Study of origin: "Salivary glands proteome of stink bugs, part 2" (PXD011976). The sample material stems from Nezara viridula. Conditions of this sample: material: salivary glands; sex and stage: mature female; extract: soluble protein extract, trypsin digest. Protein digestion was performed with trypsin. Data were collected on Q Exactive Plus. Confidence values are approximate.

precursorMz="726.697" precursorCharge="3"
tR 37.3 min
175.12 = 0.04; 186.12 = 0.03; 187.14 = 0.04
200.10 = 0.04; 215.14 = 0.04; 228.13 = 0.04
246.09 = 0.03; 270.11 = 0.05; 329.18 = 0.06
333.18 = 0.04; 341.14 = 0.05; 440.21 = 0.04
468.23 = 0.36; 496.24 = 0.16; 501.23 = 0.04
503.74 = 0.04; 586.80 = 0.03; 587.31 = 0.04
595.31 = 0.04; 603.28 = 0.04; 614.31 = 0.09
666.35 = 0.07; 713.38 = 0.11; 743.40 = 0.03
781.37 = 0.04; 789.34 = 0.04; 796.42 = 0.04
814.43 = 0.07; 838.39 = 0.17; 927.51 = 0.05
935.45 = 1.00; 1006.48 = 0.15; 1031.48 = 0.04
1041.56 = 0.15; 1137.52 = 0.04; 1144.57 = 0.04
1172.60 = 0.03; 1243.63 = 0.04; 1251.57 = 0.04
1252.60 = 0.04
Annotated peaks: 333.18 y3, 496.24 y4, 595.31 y5, 666.35 y6, 781.37 y7, 838.39 y8, 935.45 y9, 468.23 y9^2, 1006.48 y10, 503.74 y10^2, 1137.52 y11, 1251.57 y12, 186.12 b2, 501.23 b5, 614.31 b6, 713.38 b7, 814.43 b8, 927.51 b9, 1041.56 b10, 1172.60 b11, 586.80 b11^2, 1243.63 b12, 796.42 b8-H2O, 187.14 internal TL-CO, 215.14 internal TL, 228.13 internal LN, 246.09 internal NM, 270.11 internal PGD, 329.18 internal TLN, 341.14 internal APGD, 440.21 internal PGDAV, 603.28 internal PGDAVY, 587.31 b11^2 13C
Top candidate: GKEDALVTLNMAPGDAVYGEK
Probability: 0.99
Not ruled out: none
PTMs: none | Formula: C94H152N24O33S | Calculated mass: 2177.0674 Da | Cleavages seen: 15 of 20 | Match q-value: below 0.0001 | Stretches of unproven order: G1-K2, E3-A5, G19-K21